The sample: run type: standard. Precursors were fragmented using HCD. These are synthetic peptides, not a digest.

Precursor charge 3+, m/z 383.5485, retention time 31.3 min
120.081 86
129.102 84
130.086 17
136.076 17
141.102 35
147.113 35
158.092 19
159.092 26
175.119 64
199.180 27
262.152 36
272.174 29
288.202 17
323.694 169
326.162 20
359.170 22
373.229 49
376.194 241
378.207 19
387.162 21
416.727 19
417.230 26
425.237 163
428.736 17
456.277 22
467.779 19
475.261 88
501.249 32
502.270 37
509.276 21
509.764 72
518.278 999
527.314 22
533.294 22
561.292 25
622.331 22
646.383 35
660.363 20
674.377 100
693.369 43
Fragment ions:
- 175.119: y1 +R
- 262.152: y2 +S
- 376.194: y3 +N
- 475.261: y4 +V
- 622.331: y5 +F
- 693.369: y6 +A
- 425.237: y7²⁺ +R
- 518.278: y8²⁺ +W
- 456.277: b3 +LWR
- 527.314: b4 +A
- 674.377: b5 +F
- 158.092: y1-NH3
- 359.170: y3-NH3
- 416.727: y7-NH3²⁺
- 509.276: y8-H2O²⁺
- 509.764: y8-NH3²⁺
- 272.174: a2
- 646.383: a5
- 561.292: internal WRAF
- 120.081: immonium F
- 159.092: immonium W
Proposed sequence: LWRAFVNSR
Conf.: 0.99
Modified residues: none | Share of listed intensity explained: 76%